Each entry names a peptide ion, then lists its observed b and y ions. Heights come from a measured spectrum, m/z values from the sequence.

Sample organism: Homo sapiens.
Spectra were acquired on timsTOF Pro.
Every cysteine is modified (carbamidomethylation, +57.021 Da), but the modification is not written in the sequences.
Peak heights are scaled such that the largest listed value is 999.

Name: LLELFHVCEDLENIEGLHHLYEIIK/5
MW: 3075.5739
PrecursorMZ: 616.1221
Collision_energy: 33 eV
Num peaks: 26
227.175 858 b2
260.197 444 y2
356.218 666 b3
458.269 928 y7^2
469.302 232 b4
502.324 717 y4
526.798 706 y8^2
571.289 596 b9^2
611.851 757 y10^2
616.370 101 b5
628.803 908 b10^2
665.387 282 y5
676.372 555 y11^2
732.914 525 y12^2
753.429 999 b6
778.471 696 y6
789.936 868 y13^2
852.498 404 b7
854.457 555 y14^2
915.530 272 y7
1052.589 252 y8
1206.604 414 b20^2
1222.694 222 y10
1256.598 232 b10
1369.682 101 b11
1498.725 252 b12

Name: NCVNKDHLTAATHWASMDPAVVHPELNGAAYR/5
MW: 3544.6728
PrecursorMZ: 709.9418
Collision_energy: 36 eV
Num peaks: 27
275.081 999 b2
374.149 500 b3
409.219 195 y3
434.690 525 b7^2
488.192 372 b4
491.232 584 b8^2
495.754 347 y9^2
537.278 85 y5
564.283 517 y10^2
613.817 974 y11^2
651.321 432 y6
663.317 618 b12^2
698.870 423 y13^2
731.314 618 b6
731.846 457 b13^2
747.397 745 y14^2
764.405 660 y7
804.910 322 y15^2
868.373 322 b7
903.921 203 b16^2
913.946 262 y17^2
949.465 254 y18^2
990.500 398 y9
1026.954 237 b18^2
1042.505 652 y19^2
1127.559 677 y10
1226.628 212 y11

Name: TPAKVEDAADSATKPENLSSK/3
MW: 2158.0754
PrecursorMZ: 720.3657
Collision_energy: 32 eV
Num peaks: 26
321.177 400 y3
398.240 340 b4
497.308 140 b5
499.743 390 b10^2
502.275 569 y9^2
537.793 260 y10^2
581.309 280 y11^2
626.351 460 b6
629.302 260 b13^2
638.823 300 y12^2
693.349 230 b14^2
709.860 250 y14^2
741.378 450 b7
767.373 450 y15^2
774.399 999 y7
831.894 549 y16^2
863.418 410 b17^2
881.429 480 y17^2
902.494 220 y8
919.960 250 b18^2
945.476 480 y18^2
980.995 599 y19^2
998.479 410 b10
1003.542 290 y9
1156.548 220 b12
1257.596 290 b13

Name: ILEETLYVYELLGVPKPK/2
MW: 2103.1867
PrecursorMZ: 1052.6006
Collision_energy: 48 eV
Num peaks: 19
227.175 666 b2
244.166 412 y2
356.218 315 b3
469.313 973 y4
485.261 500 b4
568.382 464 y5
586.308 999 b5
625.403 421 y6
699.392 561 b6
738.487 920 y7
851.571 96 y8
862.456 289 b7
961.524 736 b8
980.614 219 y9
1143.677 631 y10
1242.746 88 y11
1253.630 315 b10
1405.809 307 y12
1518.893 175 y13

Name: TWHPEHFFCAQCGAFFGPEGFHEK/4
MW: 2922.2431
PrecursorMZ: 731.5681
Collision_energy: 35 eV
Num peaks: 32
276.155 439 y2
288.134 477 b2
413.214 477 y3
422.203 575 y7^2
425.193 810 b3
450.714 855 y8^2
468.212 379 b7^2
522.246 212 b4
524.248 257 y9^2
541.746 590 b8^2
560.283 174 y4
597.783 681 y10^2
617.304 106 y5
621.761 757 b9^2
651.289 257 b5
657.280 568 b10^2
721.309 340 b11^2
741.827 356 y13^2
746.347 447 y6
788.347 159 b6
801.324 91 b12^2
829.835 484 b13^2
843.400 568 y7
865.354 893 b14^2
900.421 999 y8
935.416 394 b7
938.888 583 b15^2
1012.422 416 b16^2
1047.489 394 y9
1082.484 166 b8
1194.558 303 y10
1242.515 182 b9

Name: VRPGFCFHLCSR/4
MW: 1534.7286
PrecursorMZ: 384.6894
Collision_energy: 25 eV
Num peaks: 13
256.177 275 b2
262.151 439 y2
336.666 212 y5^2
410.200 106 y6^2
410.251 473 b4
422.182 685 y3
535.266 999 y4
557.319 183 b5
563.750 280 y8^2
672.325 425 y5
819.393 111 y6
979.424 198 y7
1183.514 159 y9

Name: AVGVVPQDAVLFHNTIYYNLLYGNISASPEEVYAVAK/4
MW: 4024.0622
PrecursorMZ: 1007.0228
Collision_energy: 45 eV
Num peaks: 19
276.163 999 y5^2
327.203 630 b4
388.255 760 y4
426.271 413 b5
503.266 434 y9^2
551.319 510 y5
650.387 326 y6
739.380 130 y14^2
831.454 250 b16^2
837.446 988 b9
912.986 586 b17^2
994.517 119 b18^2
1005.525 445 y9
1051.539 380 b19^2
1092.557 760 y10
1101.060 315 y20^2
1108.081 510 b20^2
1164.623 369 b21^2
1363.710 239 y13

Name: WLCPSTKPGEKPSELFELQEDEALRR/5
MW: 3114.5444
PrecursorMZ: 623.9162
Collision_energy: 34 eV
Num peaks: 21
300.171 999 b2
322.696 598 y5^2
444.304 246 y3
460.201 393 b3
508.760 966 y8^2
565.302 631 y9^2
629.823 393 y10^2
644.384 868 y5
703.357 622 y11^2
759.411 311 y6
759.899 418 y12^2
867.936 549 y14^2
873.429 410 b7
888.453 188 y7
916.463 311 y15^2
929.464 385 b16^2
1016.512 385 y8
1122.069 319 y19^2
1129.596 369 y9
1186.116 655 y20^2
1236.640 82 y21^2

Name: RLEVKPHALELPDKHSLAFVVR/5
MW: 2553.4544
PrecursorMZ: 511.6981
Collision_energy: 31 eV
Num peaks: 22
270.192 798 b2
373.256 926 y3
399.235 210 b3
430.759 467 b7^2
464.772 524 y8^2
466.277 878 b8^2
498.303 604 b4
520.324 516 y4
522.819 403 b9^2
528.819 411 y9^2
587.341 604 b10^2
591.361 999 y5
626.398 242 b5
634.859 201 y11^2
643.883 572 b11^2
692.409 435 b12^2
704.445 644 y6
723.451 218 b6
791.477 226 y7
860.510 81 b7
928.536 314 y8
1056.631 435 y9

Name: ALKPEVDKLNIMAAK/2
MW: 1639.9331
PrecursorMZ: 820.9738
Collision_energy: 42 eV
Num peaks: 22
218.150 257 y2
289.187 336 y3
313.223 392 b3
410.276 51 b4
420.228 859 y4
533.312 612 y5
539.319 327 b5
638.387 392 b6
647.354 696 y6
753.414 458 b7
760.439 331 y7
881.509 93 b8
888.534 383 y8
994.593 182 b9
1003.560 336 y9
1102.629 224 y10
1108.636 205 b10
1231.672 51 y11
1328.724 999 y12
1352.761 252 b12
1423.798 56 b13
1456.819 93 y13

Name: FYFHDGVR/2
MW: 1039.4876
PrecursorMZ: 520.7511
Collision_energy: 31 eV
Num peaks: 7
274.187 487 y2
311.139 311 b2
331.209 317 y3
446.236 840 y4
583.295 999 y5
730.363 725 y6
893.426 73 y7